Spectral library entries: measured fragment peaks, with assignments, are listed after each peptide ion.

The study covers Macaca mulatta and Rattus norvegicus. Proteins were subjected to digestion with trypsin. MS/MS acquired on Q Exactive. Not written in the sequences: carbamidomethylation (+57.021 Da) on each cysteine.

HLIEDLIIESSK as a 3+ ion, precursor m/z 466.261
97.065 89
102.055 78 E immonium
105.037 121
110.071 280 H immonium
120.081 549
123.080 147
129.102 458 y1-H2O
130.086 113 y1-NH3
133.086 182
137.008 215
147.112 202 y1
159.083 243
177.111 81
199.180 203
215.138 102 internal IE-CO
216.134 86 y2-H2O
223.154 175 a2
234.144 209 y2
243.134 158 internal IE
251.149 452 b2
311.141 352
321.175 529 y3
342.927 78
346.222 144 b3-H2O
364.234 224 b3
378.089 232
379.085 108
389.154 376
408.100 76
432.206 270 y4-H2O
448.092 78
450.218 465 y4
493.274 151 b4
563.301 999 y5
590.293 127 b5-H2O
608.301 859 b5
676.382 231 y6
693.392 219 a6
721.385 717 b6
834.465 93 b7
Reliability: 0.99

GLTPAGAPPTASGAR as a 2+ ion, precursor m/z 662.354
101.071 56
110.071 45
119.082 81
129.102 150
136.075 25
141.102 95 internal PA-CO
143.117 103 a2
147.112 64
169.097 97 internal PA
171.112 145 b2
175.118 102 y1
181.096 25
197.128 40
201.106 34
226.118 214 internal PAG
230.112 65
232.139 45
242.148 55
269.160 117
272.160 44 b3
297.155 232 internal PAGA
354.174 52
378.703 196 y8++
460.246 39
526.776 48 y12++
550.297 69 b7-H2O
568.302 42 b7
599.334 52
655.334 42
659.343 88 y7
739.373 45 y8-NH3
756.397 999 y8
766.375 26
825.401 42
827.429 74 y9
867.429 73 y10-NH3
884.451 252 y10
955.488 136 y11
1052.545 236 y12
1095.521 220
Reliability: 0.99

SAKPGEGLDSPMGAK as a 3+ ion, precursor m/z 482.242
101.071 194
102.055 197 E immonium
110.071 184
120.081 220
129.102 999 y1-H2O
130.086 275 y1-NH3
131.081 228 a2
136.075 530
141.102 355
147.113 531 y1
159.076 121 b2
169.097 256
175.118 162
186.123 129
187.107 649
226.118 198
234.144 196
275.170 159 y3
294.180 282
367.197 127 b4-NH3
396.164 124
418.229 447
420.223 238
426.749 267
446.204 529
469.238 136
503.261 258 y5
504.272 165
550.785 117
580.309 258
590.289 304 y6
623.290 147
627.307 247 b7
666.289 329
705.323 342 y7
706.316 152
750.376 306
755.438 132
777.323 220
794.349 249
Reliability: 0.99

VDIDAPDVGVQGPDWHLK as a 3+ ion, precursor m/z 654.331
136.075 183
147.113 194 y1
159.092 159 W immonium
169.097 339 internal AP
185.164 217
187.107 405 a2
201.123 412 internal DI-CO
213.087 702 internal PD
213.159 221
215.102 530 b2
229.118 399 internal DI
260.196 250 y2
284.160 159
312.154 328 internal PDV
344.145 292 internal DID
369.176 243 internal PDVG
397.255 258 y3
401.165 166
440.253 190
468.243 176 internal PDVGV
497.271 178
583.336 439 y4
596.301 160 internal PDVGVQ
645.404 167
706.331 160
724.366 326 y13++
766.436 159
795.411 312 y6
852.434 999 y7
962.477 181 y8-H2O
963.468 730 b10-H2O
980.492 211 y8
991.523 189
992.530 385
993.530 467
1079.562 191 y9
1094.579 212
1136.583 789 y10
1235.655 158 y11
1447.731 217 y13
Reliability: 0.99